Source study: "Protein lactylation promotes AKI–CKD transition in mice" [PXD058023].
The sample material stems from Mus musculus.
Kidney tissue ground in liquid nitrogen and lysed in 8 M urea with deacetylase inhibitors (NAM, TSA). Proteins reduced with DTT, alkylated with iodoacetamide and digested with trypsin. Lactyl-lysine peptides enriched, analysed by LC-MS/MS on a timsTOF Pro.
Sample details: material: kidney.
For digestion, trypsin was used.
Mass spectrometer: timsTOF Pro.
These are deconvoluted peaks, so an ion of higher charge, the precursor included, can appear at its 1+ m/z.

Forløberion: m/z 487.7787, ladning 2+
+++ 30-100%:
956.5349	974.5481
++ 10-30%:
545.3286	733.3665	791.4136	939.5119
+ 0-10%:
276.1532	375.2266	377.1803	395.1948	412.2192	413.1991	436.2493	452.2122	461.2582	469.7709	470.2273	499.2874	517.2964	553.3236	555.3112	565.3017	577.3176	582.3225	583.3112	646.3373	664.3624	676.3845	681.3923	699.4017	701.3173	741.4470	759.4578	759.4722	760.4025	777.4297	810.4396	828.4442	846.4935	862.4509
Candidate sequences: {"QSK(+86.04)GLVEK": "good, 90%"}
Calculated monoisotopic mass: 973.5444 Da; Mass error: -1.6 ppm; Bond coverage: 6 of 7; Order not fixed by the main ion series: G4-L5
Labelled peaks: 276.1532 (y_2), 375.2266 (y_3), 412.2192 (b_3-18), 413.1991 (b_3-17), 470.2273 (b_4-17), 545.3286 (y_5), 582.3225 (b_5-18), 583.3112 (b_5-17), 681.3923 (b_6-18), 699.4017 (b_6), 741.4470 (y_6-18), 759.4578 (y_6), 810.4396 (b_7-18), 828.4442 (b_7), 846.4935 (y_7), 974.5481 (precursor)